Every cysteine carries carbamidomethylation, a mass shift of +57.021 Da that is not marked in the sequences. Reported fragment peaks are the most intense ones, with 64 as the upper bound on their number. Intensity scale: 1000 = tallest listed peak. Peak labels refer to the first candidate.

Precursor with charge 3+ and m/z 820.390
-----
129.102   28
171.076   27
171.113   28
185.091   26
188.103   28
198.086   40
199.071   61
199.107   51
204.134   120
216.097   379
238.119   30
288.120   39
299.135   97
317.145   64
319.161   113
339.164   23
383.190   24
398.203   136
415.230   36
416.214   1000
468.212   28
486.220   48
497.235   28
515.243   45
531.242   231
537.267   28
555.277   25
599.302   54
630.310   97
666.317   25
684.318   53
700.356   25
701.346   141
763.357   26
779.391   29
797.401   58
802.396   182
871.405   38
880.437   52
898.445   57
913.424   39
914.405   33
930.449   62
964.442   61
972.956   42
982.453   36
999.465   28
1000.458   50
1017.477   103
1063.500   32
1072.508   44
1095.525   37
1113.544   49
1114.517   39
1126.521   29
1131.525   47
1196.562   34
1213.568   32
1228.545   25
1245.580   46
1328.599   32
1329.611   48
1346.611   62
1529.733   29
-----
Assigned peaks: y2 +GK at 204.134 | y3 +N[+0.9840] at 319.161 | y4 +P at 416.214 | y5 +D at 531.242 | y6 +V at 630.310 | y7 +A at 701.346 | y8 +T at 802.396 | y9 +Q at 930.449 | y10 +S at 1017.477 | y11 +N at 1131.525 | y12 +N at 1245.580 | y13 +T at 1346.611 | y19²⁺ at 972.956 | b2 +NT at 216.097 | b3 +T at 317.145 | b5 +PT at 515.243 | b9 at 871.405 | b10 +E at 1000.458 | b11 +I at 1113.544 | y1-H2O at 129.102 | y4-H2O at 398.203 | y7-NH3 at 684.318 | y9-NH3 at 913.424 | y10-H2O at 999.465 | y12-NH3 at 1228.545 | y13-H2O at 1328.599 | y19-NH3²⁺ at 964.442 | y21-NH3²⁺ at 1063.500 | b2-H2O at 198.086 | b2-NH3 at 199.071 | b3-H2O at 299.135 | b5-H2O at 497.235 | b10-H2O at 982.453 | b11-H2O at 1095.525 | b12-H2O at 1196.562 | a2 at 188.103 | AV internal at 171.113 | PS internal at 185.091 | TP internal at 199.107 | PTPS internal at 383.190 | PSATE internal at 486.220 | PTPSAT internal at 555.277 | PSATEI internal at 599.302 | y13-H2O 13C at 1329.611
Rank 1: NTTPTPSATEITNNSQTAVDPN[+0.9840]GK
Probability: 99%
Elemental formula: C100H163N29O43

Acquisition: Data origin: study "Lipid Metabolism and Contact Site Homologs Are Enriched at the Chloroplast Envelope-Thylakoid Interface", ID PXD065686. The analysed material came from Lathyrus oleraceus. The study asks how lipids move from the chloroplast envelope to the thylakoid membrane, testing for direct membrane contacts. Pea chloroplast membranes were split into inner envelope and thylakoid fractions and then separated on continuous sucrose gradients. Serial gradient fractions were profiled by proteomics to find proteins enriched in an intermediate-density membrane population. Recorded for this sample: material: chloroplast membrane fraction; extract: sucrose gradient membrane fraction, in-gel tryptic digest. The peptides result from digestion with trypsin. The data come from Orbitrap Eclipse.